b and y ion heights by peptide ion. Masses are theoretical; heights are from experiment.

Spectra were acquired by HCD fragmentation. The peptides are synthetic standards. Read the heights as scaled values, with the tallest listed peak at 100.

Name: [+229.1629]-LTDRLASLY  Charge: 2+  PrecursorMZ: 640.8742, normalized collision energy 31
[182.08, 8] y1,
[295.17, 8] y2,
[343.25, 12] b1,
[358.22, 11] b4++,
[414.76, 3] b5++,
[444.30, 2] b2,
[450.28, 7] b6++,
[493.80, 21] b7++,
[550.34, 35] b8++,
[559.33, 100] b3,
[722.42, 35] y6,
[837.45, 4] y7,
[899.55, 2] b6,
[938.49, 23] y8,
[986.58, 5] b7,
[1099.67, 3] b8

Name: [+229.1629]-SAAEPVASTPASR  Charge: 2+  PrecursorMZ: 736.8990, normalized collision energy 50
[175.12, 44] y1,
[262.15, 9] y2,
[317.20, 58] b1,
[333.19, 2] y3,
[388.24, 69] b2,
[430.24, 25] y4,
[459.28, 59] b3,
[531.29, 4] y5,
[588.32, 100] b4,
[618.32, 4] y6,
[685.37, 17] b5,
[689.36, 5] y7,
[784.44, 10] b6,
[855.48, 5] b7,
[885.48, 12] y9,
[942.51, 2] b8

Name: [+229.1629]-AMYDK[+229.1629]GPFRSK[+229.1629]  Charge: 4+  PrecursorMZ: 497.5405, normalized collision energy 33
[301.21, 3] b1,
[376.28, 9] y1,
[426.61, 100] y7+++,
[432.25, 5] b2,
[460.78, 3] y6++,
[463.31, 17] y2,
[508.95, 7] b9+++,
[519.30, 2] y9+++,
[534.30, 7] b5++,
[562.81, 26] b6++,
[595.31, 2] b3,
[611.34, 84] b7++,
[684.87, 3] b8++,
[710.34, 24] b4

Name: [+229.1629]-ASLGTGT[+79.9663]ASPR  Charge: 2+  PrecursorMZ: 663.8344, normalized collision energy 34
[175.12, 66] y1,
[272.17, 100] y2,
[301.21, 46] b1,
[359.20, 28] y3,
[388.24, 27] b2,
[430.24, 82] y4,
[501.32, 29] b3,
[558.34, 12] b4,
[659.39, 15] b5,
[716.41, 12] b6

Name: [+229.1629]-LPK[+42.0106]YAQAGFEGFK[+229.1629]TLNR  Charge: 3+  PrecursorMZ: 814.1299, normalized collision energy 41
[175.12, 31] y1,
[289.16, 7] y2,
[305.71, 18] b3++,
[343.25, 100] b1,
[387.24, 5] b4++,
[402.25, 8] y3,
[422.76, 5] b5++,
[430.78, 1] y5++,
[440.31, 3] b2,
[503.29, 12] y4,
[522.31, 4] b7++,
[532.82, 16] y7++,
[597.35, 3] y8++,
[610.41, 44] b3,
[670.88, 2] y9++,
[699.39, 6] y10++,
[734.91, 8] y11++,
[773.48, 22] b4,
[790.92, 3] b12++,
[798.94, 4] y12++,
[834.46, 8] y13++,
[844.51, 16] b5,
[860.55, 4] y5,
[915.99, 7] y14++,
[972.57, 6] b6,
[1001.04, 4] y15++,
[1007.62, 3] y6,
[1049.57, 15] y16++,
[1064.64, 14] y7,
[1100.63, 3] b8,
[1133.64, 2] b16++,
[1193.68, 7] y8,
[1340.75, 3] y9,
[1397.77, 14] y10,
[1468.81, 13] y11,
[1596.87, 3] y12,
[1667.91, 4] y13,
[1830.97, 3] y14

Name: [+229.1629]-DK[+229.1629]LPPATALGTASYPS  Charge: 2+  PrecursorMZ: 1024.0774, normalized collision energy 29
[203.10, 100] y2,
[345.20, 27] b1,
[366.17, 21] y3,
[626.89, 82] b8++,
[683.43, 93] b9++,
[702.46, 14] b2,
[711.94, 69] b10++,
[762.46, 73] b11++,
[797.98, 45] b12++,
[815.54, 59] b3,
[841.50, 60] b13++,
[912.59, 4] b4,
[923.03, 8] b14++,
[1080.68, 7] b6,
[1181.73, 5] b7,
[1232.62, 4] y13,
[1252.77, 12] b8,
[1365.85, 10] b9,
[1422.87, 4] b10,
[1523.92, 4] b11,
[1594.96, 4] b12,
[1681.99, 3] b13,
[1845.05, 1] b14

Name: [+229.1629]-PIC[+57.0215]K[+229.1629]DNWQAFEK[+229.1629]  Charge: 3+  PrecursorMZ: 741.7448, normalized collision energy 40
[376.28, 100] y1,
[440.31, 20] b2,
[479.30, 7] b4++,
[505.32, 33] y2,
[536.81, 54] b5++,
[593.84, 29] b6++,
[600.34, 8] b3,
[652.39, 46] y3,
[686.88, 11] b7++,
[723.42, 48] y4,
[750.91, 34] b8++,
[786.42, 13] b9++,
[851.48, 22] y5,
[892.46, 7] y10++,
[1037.56, 15] y6,
[1072.62, 12] b5,
[1151.60, 20] y7,
[1186.67, 11] b6,
[1266.63, 7] y8

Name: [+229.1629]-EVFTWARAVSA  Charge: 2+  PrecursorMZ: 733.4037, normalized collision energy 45
[177.09, 18] y2,
[359.21, 100] b1,
[458.28, 63] b2,
[503.29, 14] y5,
[560.31, 20] b7++,
[574.33, 13] y6,
[605.35, 51] b3,
[706.40, 80] b4,
[760.41, 8] y7,
[892.48, 19] b5,
[963.51, 14] b6,
[1107.59, 18] y10

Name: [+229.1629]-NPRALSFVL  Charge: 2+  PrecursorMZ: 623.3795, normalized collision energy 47
[132.10, 10] y1,
[231.17, 15] y2,
[334.71, 8] b4++,
[344.21, 100] b1,
[391.25, 8] b5++,
[434.76, 22] b6++,
[441.27, 5] b2,
[508.30, 13] b7++,
[557.83, 1] b8++,
[597.37, 8] b3,
[668.40, 4] b4,
[781.49, 4] b5,
[868.52, 7] b6,
[902.55, 7] y8,
[1015.59, 2] b7

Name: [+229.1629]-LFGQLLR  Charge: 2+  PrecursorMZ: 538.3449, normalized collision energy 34
[175.12, 100] y1,
[288.20, 5] y2,
[343.25, 35] b1,
[401.29, 3] y3,
[490.32, 13] b2,
[547.34, 11] b3,
[586.37, 13] y5,
[675.40, 55] b4,
[733.44, 31] y6,
[788.49, 46] b5,
[901.57, 21] b6